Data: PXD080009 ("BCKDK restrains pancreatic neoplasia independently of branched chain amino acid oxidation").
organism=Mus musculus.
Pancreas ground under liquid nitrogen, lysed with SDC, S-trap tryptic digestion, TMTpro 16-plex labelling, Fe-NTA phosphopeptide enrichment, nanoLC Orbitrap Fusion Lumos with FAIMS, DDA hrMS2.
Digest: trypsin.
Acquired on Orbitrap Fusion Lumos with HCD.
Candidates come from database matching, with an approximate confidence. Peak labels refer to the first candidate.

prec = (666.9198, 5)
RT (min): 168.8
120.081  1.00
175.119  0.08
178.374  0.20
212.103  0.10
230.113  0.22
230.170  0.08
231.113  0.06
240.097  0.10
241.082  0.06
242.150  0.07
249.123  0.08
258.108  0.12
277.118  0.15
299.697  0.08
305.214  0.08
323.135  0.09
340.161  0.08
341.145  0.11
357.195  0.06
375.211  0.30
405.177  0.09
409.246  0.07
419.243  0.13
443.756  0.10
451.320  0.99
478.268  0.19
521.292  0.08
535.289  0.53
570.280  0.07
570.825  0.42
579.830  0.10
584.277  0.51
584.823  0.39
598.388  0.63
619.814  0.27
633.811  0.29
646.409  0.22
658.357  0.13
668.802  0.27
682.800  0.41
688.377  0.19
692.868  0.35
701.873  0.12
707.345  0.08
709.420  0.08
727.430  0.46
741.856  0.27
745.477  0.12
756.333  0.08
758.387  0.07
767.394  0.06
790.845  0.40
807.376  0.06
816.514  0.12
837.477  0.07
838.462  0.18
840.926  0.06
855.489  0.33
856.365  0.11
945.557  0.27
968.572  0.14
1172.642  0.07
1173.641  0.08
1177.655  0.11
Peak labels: 451.320 y(1), 598.388 y(2), 299.697 y(2)^2, 727.430 y(3), 855.489 y(4), 968.572 y(5), 409.246 b(5)^2, 682.800 b(9)^2, 756.333 b(10)^2, 709.420 y(3)-H2O, 837.477 y(4)-H2O, 838.462 y(4)-NH3, 419.243 y(4)-H2O^2, 443.756 b(6)-H3PO4^2, 584.277 b(8)-H3PO4^2, 633.811 b(9)-H3PO4^2, 707.345 b(10)-H3PO4^2, 790.845 b(11)-H2O^2, 856.365 b(12)-H2O^2, 212.103 int QT-H2O, 230.113 int QT, 240.097 int EQ-H2O, 242.150 int QI, 249.123 int FE-CO, 258.108 int EQ, 277.118 int FE, 405.177 int FEQ, 120.081 imm(F), 305.214 cleaved tag
Assignment: (+304.21)-RIEGGS(+79.97)S(+79.97)NVFSMFEQTQIQEFK(+304.21)
Match probability: 0.90
Modified residues: a TMTpro tag on the N-terminus, phosphorylation on S6, phosphorylation on S7 and a TMTpro tag on K22
Chemical formula: C128[13C]14H224N32[15N]4O49P2S
Calculated mass: 3329.5690 Da
Precursor error: -1.9 ppm
Matched intensity: 55%
Observed mass: 3329.563 Da